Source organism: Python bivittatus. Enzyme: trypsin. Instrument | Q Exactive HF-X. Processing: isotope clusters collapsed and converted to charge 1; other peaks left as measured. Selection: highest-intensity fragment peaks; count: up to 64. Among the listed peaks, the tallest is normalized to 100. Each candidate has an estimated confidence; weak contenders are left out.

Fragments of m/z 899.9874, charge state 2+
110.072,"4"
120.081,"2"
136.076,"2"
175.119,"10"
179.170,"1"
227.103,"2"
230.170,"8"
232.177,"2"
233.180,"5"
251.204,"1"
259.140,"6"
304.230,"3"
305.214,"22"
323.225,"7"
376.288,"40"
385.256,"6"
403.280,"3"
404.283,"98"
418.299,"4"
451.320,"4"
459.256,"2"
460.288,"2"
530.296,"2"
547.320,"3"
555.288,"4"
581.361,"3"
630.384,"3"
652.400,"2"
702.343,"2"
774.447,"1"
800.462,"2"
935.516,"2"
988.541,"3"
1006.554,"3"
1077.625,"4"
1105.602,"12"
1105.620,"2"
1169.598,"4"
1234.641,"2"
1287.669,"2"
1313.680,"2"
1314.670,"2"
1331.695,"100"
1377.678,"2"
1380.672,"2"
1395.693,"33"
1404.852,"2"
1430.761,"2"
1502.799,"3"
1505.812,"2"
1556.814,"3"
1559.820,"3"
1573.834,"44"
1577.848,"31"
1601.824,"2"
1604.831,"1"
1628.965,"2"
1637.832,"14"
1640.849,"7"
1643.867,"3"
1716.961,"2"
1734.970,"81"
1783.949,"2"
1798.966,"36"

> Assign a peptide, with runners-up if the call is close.
(tmtpro)-VPEGFTAVM(ox)SAITR (very high)

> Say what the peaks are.
175.119 y1; 460.288 y4; 547.320 y5; 1169.598 y11; 1395.693 y13; 404.283 b1; 630.384 b3; 935.516 b6; 1006.554 b7; 1105.620 b8; 259.140 y2-NH3; 530.296 y5-NH3; 800.462 y8-CH4SO; 1105.602 y11-CH4SO; 1331.695 y13-CH4SO; 1377.678 y13-H2O; 988.541 b7-H2O; 1234.641 b9-H2O; 1505.812 b12-H2O; 376.288 a1; 1077.625 a8; 1798.966 prec; 120.081 F immonium; 305.214 tag ion

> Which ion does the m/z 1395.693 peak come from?
The ion y13 accounts for m/z 1395.693: the last 13 residues (PEGFTAVMSAITR), charge 1+.

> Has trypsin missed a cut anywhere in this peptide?
Missed sites: 0.

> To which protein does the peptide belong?
Aminopeptidase B (RNPEP, A0A9F2QC18), residues 123 to 136.

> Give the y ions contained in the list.
y1, y4, y5, y11 and y13.